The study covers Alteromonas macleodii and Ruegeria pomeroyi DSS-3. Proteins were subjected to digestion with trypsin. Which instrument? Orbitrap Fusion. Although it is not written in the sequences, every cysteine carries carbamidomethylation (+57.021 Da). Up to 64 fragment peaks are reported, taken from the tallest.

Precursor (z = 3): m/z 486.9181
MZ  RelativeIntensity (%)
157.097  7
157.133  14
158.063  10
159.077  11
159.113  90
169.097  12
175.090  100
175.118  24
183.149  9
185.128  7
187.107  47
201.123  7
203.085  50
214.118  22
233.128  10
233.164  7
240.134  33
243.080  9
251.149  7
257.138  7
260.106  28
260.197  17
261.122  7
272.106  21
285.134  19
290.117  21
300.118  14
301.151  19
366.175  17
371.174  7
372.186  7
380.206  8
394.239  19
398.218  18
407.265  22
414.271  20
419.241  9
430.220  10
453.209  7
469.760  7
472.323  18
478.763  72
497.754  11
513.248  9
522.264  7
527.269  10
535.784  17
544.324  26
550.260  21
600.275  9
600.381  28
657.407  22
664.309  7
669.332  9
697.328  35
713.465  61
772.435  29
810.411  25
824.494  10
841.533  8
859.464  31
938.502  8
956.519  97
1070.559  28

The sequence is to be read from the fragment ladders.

The precursor has m/z 486.9181 and charge 3+, which gives a neutral mass of 1457.732 Da.

From the C-terminus, the y series, with water plus one proton (19.018) as its origin:
y2 260.197: +241.179 = a gap (could be K + L/I, in either order)
y3 407.265: +147.068 = F
y4 544.324: +137.059 = H
y5 657.407: +113.083 = L/I
y6 772.435: +115.028 = D
y7 859.464: +87.029 = S
y8 956.519: +97.055 = P
y9 1070.559: +114.040 = N
The gap from the last y ion to the whole peptide (MH+) is 388.18, which corresponds to a stretch that the mass alone does not identify

From the N-terminus, the b series, with one proton (1.007) as its origin:
b2 203.085: +202.078 = a gap (could be A + M, or D + S, or T + T, in either order)
b3 290.117: +87.032 = S
b 600.275: +310.158 = a stretch that the mass alone does not identify

b 290.117 plus y 1070.559 differs from the neutral mass plus two protons by 99.07 = V

These singly charged ions give only part of the sequence: {202.078}SVNPSDLHF{241.179}. Mass does not tell L from I, so L stands for either.

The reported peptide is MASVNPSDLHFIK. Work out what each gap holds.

202.078: MA, 202.078 by calculation
241.179: IK, 241.179 by calculation
Whole peptide: calculated 1457.734 Da, measured 1457.732.

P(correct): 99%
Peaks accounted for: internal AS at 159.077; internal SV-CO at 159.113; internal SV-H2O at 169.097; a2 at 175.090; internal SV at 187.107; b2 at 203.085; internal VN at 214.118; internal LH at 251.149; internal HF-CO at 257.138; y2 at 260.197; b3-H2O at 272.106; internal HF at 285.134; b3 at 290.117; internal PSD at 300.118; internal SVN at 301.151; internal DLH at 366.175; b4-H2O at 371.174; internal ASVN at 372.186; internal LHF at 398.218; y3 at 407.265; internal SDLH at 453.209; y8-H2O²⁺ at 469.760; y8²⁺ at 478.763; internal DLHF at 513.248; y9-NH3²⁺ at 527.269; y9²⁺ at 535.784; y4 at 544.324; internal PSDLH at 550.260; b6 at 600.275; y5 at 657.407; internal PSDLHF at 697.328; y6 at 772.435; y7 at 859.464; y8-H2O at 938.502; y8 at 956.519; y9 at 1070.559